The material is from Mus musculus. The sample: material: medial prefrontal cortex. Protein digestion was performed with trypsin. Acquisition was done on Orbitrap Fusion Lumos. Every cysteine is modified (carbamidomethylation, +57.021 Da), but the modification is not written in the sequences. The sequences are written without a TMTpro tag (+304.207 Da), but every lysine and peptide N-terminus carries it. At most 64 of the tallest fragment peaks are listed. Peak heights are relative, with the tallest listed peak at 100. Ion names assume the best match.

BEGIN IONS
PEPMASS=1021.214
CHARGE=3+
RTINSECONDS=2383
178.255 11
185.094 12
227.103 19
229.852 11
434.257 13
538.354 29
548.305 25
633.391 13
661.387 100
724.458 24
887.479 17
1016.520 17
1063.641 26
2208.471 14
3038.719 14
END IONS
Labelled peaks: 185.094: internal PS, 227.103: internal PE, 434.257: b(1), 538.354: y(2), 548.305: b(3), 633.391: a(4), 661.387: b(4), 724.458: y(4), 887.479: b(6), 1016.520: b(7), 1063.641: y(7)
Peptide candidates: {"EGGLPEEQSLTPSPSANPEISVSK": "fairly confident"}
Modified residues: only the fixed ones | Formula: C120[13C]14H219N29[15N]4O47 | Explained intensity: 85% | Protein: LIM and calponin homology domains-containing protein 1 (Limch1, Q3UH68) | Residues: 889-912 | Organism: Mus musculus | Order taken from the database: P5-E6, Q8-N17, P18-I20, S21-V22, S23-K24